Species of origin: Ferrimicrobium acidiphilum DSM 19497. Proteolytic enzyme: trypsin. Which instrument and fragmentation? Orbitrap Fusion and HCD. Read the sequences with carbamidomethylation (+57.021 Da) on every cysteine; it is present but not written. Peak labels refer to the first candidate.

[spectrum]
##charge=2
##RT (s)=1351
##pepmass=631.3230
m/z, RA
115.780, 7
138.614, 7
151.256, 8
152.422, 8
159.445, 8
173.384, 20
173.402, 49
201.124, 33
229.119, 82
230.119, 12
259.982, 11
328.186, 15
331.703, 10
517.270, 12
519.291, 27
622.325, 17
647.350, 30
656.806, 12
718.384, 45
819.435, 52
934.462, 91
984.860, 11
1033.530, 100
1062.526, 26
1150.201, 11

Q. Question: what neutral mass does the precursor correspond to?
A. Neutral mass: 1260.631 Da; formula: (m/z − 1.00728) × 2.

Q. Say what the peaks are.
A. {"201.124": "a2", "229.119": "b2", "328.186": "b3", "517.270": "y10^2+", "519.291": "y5", "622.325": "precursor-H2O^2+", "647.350": "y6", "718.384": "y7", "819.435": "y8", "934.462": "y9", "1033.530": "y10"}

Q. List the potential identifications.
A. VEVDTAQSGSLR
Assignment confidence: firm
Other possibilities: n/a

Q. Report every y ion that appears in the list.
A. y5, y6, y7, y8, y9 and y10.